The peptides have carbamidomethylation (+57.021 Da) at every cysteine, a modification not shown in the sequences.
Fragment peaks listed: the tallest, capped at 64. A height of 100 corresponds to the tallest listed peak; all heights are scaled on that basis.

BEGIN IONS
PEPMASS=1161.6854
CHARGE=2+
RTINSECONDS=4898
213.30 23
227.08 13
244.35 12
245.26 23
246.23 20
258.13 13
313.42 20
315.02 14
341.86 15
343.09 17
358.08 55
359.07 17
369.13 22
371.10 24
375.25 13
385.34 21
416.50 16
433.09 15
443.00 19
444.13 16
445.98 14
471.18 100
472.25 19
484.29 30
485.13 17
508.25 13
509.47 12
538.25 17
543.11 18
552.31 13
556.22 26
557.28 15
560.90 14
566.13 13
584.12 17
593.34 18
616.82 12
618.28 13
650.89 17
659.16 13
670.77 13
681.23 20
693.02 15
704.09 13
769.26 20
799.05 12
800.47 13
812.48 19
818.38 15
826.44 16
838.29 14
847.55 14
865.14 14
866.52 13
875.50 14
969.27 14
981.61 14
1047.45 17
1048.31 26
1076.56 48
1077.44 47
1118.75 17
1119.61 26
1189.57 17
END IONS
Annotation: 618.28 -> y6; 818.38 -> y8; 1047.45 -> y10; 1118.75 -> y11; 227.08 -> b2; 471.18 -> b4; 584.12 -> b5; 681.23 -> b6; 800.47 -> y8-H2O; 566.13 -> b5-H2O; 556.22 -> a5; 472.25 -> b4 M+1
Rank 1: LIDEIPIIALLATQAEGTTVIK (0.99)
Mods: none | Chemical formula: C106H184N24O33 | Monoisotopic mass: 2321.3458 Da | Share of listed intensity explained: 23% | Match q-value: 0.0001 | From protein: 3-phosphoshikimate 1-carboxyvinyltransferase (aroA, P20691) | Position in protein: 310-331 | Stretches of unproven order: D3-E4, I7-L11, T13-Q14, A15-E16, G17-K22

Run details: Organism: Bacillus subtilis subsp. subtilis NCIB 3610 = ATCC 6051 = DSM 10. Sample details: strain: NCIB 3610; material: pellicle biofilm cells; time: 32 h. Enzymatic digestion was performed using trypsin. The fragmentation method was HCD. Fragment masses are of low resolution, good to about 0.5 m/z.